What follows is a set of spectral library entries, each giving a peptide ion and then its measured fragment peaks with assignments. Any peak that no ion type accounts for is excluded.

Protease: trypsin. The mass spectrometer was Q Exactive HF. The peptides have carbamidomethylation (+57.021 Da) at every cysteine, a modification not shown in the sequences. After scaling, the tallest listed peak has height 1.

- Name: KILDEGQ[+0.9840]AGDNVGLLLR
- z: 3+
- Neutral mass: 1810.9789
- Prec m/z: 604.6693
Peak,m/z,Relative,annotation
1,169.133,0.10,b3-H2O++
2,175.119,0.31,y1+
3,201.123,0.18,int. LD-CO
4,229.118,0.09,int. LD
5,242.186,0.07,b2+
6,271.176,0.06,y2-NH3+
7,284.196,0.06,int. GLL
8,288.203,0.10,y2+
9,355.270,0.05,b3+
10,401.286,0.17,y3+
11,470.297,0.06,b4+
12,514.372,0.09,y4+
13,571.392,1.00,y5+
14,670.460,0.12,y6+
15,784.503,0.07,y7+
16,785.399,0.14,b7+
17,856.434,0.08,b8+
18,1028.491,0.09,b10+
19,1142.535,0.16,b11+
$$$$
Estimated probability: 0.95